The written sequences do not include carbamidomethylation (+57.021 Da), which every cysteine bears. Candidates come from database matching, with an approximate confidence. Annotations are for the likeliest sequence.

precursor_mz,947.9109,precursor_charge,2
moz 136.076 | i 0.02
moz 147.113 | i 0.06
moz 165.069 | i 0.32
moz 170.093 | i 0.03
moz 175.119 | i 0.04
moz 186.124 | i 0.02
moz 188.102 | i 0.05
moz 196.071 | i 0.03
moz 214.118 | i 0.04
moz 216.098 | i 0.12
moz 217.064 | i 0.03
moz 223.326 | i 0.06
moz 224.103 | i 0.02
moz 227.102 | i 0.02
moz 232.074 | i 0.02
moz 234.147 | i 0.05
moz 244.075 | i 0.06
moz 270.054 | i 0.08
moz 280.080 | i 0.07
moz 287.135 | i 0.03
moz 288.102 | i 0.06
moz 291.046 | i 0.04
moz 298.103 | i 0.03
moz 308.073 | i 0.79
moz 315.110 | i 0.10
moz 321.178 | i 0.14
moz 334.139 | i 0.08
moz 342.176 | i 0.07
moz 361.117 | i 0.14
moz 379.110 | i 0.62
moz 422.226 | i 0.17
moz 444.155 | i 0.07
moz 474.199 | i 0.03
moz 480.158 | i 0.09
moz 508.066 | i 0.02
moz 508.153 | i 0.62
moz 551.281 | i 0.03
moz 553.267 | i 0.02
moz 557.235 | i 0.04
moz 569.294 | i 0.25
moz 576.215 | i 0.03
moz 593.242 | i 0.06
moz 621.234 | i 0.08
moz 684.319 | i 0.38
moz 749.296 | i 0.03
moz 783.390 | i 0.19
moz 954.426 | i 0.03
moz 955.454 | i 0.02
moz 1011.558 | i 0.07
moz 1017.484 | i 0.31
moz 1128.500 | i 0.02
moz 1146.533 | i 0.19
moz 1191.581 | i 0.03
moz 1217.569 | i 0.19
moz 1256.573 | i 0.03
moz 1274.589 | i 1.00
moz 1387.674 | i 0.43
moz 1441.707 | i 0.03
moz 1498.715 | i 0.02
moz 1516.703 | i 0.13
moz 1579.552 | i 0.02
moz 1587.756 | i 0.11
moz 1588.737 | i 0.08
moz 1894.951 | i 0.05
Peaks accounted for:
imm. Y	136.076
y1	147.113
internal CA	232.074
y2	234.147
b2-CH4SO	244.075
a2	280.080
b2	308.073
b3-CH4SO	315.110
y3	321.178
internal CAE	361.117
b3	379.110
y4	422.226
b4-CH4SO	444.155
internal CAEL	474.199
a4	480.158
b4	508.153
y5-H2O	551.281
y5	569.294
a5	593.242
b5	621.234
y6	684.319
b7	749.296
y7	783.390
y9	1017.484
y10	1146.533
y11	1217.569
y12-H2O	1256.573
y12	1274.589
y13	1387.674
y14-H2O	1498.715
y15	1587.756
Candidate sequences:
* M[Oxidation]CAELGAEAYVDFTSSK | very strong, 99%
Calculated mass: 1893.8125 Da | Error: -2.8 ppm | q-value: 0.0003 | Residues the ladder does not order: M1-C2, A9-Y10

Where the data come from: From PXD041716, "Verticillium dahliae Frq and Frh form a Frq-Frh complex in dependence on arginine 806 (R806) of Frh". Sample species: Verticillium dahliae JR2. Experimental condition: strain: JR2; material: mycelium; medium: simulated xylem medium; time: 2 days; extract: GFP pull-down eluate. Digestion protease: trypsin. The mass spectrometer used for acquisition was Q Exactive HF. Where isotope peaks gave a fragment's charge, it was converted to its singly charged m/z.